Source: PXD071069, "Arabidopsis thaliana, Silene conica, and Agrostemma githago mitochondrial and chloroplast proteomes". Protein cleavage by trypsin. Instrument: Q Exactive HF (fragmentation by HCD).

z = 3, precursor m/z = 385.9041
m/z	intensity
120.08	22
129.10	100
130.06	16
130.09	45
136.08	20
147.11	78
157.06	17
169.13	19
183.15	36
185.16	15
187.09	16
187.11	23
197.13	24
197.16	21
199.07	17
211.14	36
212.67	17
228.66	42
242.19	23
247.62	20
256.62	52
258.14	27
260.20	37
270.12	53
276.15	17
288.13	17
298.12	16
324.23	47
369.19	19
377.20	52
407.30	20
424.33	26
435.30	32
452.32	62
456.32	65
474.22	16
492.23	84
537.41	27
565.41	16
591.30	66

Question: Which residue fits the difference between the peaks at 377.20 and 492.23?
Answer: Measured gap 115.03 versus residue mass 115.03: a match to aspartate (D).

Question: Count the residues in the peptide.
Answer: The peptide has 10 residues.

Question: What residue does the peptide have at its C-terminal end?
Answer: Lysine (K)

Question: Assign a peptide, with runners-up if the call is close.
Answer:
- KIPILVDTEK - confident

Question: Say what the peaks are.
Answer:
mz,ion
129.10,y1-18
130.09,y1-17
147.11,y1
183.15,int IP-28
211.14,int IP
242.19,b2
258.14,y2-18
276.15,y2
324.23,b6-17^2+
377.20,y3
424.33,a4
435.30,b4-17
452.32,b4
474.22,y4-18
492.23,y4
537.41,a5
565.41,b5
591.30,y5

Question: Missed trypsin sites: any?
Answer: Yes, 1; the enzyme did not cut after K1.

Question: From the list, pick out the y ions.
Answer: y1, y2, y3, y4 and y5.

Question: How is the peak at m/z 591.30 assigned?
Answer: For m/z 591.30, the assignment is y5: the last 5 residues (VDTEK), charge 1+.